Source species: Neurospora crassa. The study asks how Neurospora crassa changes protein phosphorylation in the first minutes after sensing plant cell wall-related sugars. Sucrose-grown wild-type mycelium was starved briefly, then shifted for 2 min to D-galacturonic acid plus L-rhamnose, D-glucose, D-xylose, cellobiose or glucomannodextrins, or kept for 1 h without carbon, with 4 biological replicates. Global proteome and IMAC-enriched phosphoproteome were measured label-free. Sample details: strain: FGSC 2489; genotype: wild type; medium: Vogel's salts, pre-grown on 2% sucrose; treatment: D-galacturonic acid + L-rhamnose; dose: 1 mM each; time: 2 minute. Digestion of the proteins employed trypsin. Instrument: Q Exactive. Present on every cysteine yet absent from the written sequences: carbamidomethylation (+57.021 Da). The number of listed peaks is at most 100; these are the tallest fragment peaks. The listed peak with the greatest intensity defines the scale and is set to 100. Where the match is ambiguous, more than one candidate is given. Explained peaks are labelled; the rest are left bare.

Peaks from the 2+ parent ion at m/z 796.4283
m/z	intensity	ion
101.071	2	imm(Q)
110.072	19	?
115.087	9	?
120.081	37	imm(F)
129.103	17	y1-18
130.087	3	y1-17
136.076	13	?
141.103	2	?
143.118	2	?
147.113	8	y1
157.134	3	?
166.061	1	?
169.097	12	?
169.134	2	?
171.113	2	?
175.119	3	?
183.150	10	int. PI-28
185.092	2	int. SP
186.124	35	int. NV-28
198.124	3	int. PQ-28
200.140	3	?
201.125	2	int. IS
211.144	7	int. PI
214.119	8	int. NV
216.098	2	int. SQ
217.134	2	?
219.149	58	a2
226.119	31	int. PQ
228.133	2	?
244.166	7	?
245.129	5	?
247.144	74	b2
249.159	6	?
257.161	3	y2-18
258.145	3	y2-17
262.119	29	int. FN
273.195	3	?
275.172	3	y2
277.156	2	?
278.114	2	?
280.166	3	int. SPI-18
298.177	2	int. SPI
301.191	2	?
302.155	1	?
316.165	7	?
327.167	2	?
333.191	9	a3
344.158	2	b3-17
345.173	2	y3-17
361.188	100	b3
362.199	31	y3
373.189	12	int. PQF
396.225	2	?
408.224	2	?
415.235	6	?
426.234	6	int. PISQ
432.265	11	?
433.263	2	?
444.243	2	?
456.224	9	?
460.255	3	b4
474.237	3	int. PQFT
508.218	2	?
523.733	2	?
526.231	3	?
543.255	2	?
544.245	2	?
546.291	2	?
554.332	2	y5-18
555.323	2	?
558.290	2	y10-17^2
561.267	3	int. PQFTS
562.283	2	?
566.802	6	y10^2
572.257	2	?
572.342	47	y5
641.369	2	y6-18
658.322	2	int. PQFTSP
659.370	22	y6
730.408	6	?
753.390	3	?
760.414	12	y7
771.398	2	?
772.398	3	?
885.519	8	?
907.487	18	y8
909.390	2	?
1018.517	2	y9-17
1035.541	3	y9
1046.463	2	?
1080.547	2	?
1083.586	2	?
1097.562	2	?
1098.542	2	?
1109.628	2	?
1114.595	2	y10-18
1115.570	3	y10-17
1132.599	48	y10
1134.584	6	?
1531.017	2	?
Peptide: VFNVPQFTSPISQK
Probability correct: 0.99
Elemental formula: C74H114N18O21
Calculated mass: 1590.8406 Da
Precursor error: +0.9 ppm
Intensity explained: 77%
Backbone bonds with an ion: 11 of 13
Protein match: Eukaryotic translation initiation factor 2A (NCU06099, Q7S5I8)
Protein positions: 203-216
Organism: Neurospora crassa
Observed mass: 1590.842 Da
Order taken from the database: V1-F2, P10-I11